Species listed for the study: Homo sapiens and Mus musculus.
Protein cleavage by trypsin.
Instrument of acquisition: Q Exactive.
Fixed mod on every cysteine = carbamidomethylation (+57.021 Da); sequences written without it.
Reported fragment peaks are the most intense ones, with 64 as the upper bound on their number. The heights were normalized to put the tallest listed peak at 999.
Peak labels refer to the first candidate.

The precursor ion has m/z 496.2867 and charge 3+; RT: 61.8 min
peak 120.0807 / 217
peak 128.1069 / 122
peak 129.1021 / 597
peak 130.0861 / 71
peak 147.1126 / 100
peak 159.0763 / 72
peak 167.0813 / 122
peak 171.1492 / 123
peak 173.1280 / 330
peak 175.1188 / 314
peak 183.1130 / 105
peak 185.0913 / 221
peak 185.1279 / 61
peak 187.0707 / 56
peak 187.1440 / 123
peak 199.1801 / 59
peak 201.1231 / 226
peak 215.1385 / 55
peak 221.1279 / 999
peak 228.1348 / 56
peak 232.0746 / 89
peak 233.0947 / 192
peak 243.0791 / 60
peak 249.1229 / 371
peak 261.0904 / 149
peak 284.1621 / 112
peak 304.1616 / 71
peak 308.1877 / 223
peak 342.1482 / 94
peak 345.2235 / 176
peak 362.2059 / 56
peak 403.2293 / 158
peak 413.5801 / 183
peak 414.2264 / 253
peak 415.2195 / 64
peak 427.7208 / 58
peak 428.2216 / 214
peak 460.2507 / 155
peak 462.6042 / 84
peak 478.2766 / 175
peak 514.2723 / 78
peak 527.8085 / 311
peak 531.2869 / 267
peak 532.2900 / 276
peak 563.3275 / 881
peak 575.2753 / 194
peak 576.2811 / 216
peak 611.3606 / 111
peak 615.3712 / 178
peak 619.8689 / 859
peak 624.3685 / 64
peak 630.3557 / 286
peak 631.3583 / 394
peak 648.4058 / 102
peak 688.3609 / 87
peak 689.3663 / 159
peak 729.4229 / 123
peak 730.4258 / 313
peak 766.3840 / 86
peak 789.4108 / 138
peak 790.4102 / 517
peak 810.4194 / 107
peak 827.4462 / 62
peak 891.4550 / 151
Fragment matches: 120.0807 is immonium F, 175.1188 is y1, 221.1279 is a2, 249.1229 is b2, 308.1877 is y5++, 362.2059 is b3, 413.5801 is y11+++, 414.2264 is y7++, 462.6042 is y12+++, 478.2766 is y8++, 527.8085 is y9++, 563.3275 is y10++, 611.3606 is y11-NH3++, 615.3712 is y5, 619.8689 is y11++, 810.4194 is y7-NH3, 827.4462 is y7
Peptide matches: {"TFLAVKPDGVQRR": "99%"}
Modifications: none
Calculated monoisotopic mass: 1485.8416 Da
Stretches of unproven order: P7-D8, G9-R12